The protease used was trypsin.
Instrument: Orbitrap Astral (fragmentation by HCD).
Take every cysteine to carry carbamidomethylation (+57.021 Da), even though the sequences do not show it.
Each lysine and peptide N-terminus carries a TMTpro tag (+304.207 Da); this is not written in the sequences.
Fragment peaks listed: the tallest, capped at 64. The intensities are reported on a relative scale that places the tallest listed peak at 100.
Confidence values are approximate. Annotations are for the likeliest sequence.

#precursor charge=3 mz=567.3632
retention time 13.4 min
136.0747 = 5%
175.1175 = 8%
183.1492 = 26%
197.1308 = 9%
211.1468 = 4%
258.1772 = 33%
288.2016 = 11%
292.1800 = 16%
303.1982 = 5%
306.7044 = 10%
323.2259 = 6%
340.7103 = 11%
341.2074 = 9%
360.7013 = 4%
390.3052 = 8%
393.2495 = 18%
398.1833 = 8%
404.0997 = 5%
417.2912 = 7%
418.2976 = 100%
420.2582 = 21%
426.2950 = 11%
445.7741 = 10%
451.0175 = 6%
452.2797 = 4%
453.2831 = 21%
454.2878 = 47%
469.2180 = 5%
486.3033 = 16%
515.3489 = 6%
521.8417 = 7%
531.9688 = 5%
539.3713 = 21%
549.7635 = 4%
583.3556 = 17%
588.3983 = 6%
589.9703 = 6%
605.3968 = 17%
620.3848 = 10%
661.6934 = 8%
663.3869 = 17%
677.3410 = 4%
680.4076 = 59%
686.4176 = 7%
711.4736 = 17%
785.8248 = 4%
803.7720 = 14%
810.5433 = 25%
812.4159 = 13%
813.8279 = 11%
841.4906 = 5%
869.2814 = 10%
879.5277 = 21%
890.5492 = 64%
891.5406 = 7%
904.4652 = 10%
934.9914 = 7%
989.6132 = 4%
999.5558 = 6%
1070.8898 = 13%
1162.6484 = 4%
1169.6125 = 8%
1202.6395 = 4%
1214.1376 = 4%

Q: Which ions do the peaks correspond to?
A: 175.1175 [y1 +R]; 288.2016 [y2 +L]; 486.3033 [y4 +PT]; 583.3556 [y5 +P]; 292.1800 [y5(2+)]; 680.4076 [y6 +P]; 340.7103 [y6(2+)]; 890.5492 [y8 +PL]; 445.7741 [y8(2+)]; 989.6132 [y9 +V]; 418.2976 [b1 +L]; 515.3489 [b2 +P]; 711.4736 [b4 +PV]; 810.5433 [b5 +V]; 663.3869 [y6-NH3]; 390.3052 [a1]; 393.2495 [internal-PPVV]

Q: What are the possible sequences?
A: LPPVVPLPPPTLR, probability 99%

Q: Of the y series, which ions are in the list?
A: y1, y2, y4, y5, y6, y8 and y9.

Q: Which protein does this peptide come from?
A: Unconventional myosin-XVIIIa (MYO18A, Q92614), residues 207 to 219.

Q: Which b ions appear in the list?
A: b1, b2, b4 and b5.

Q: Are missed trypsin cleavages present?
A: The peptide contains none.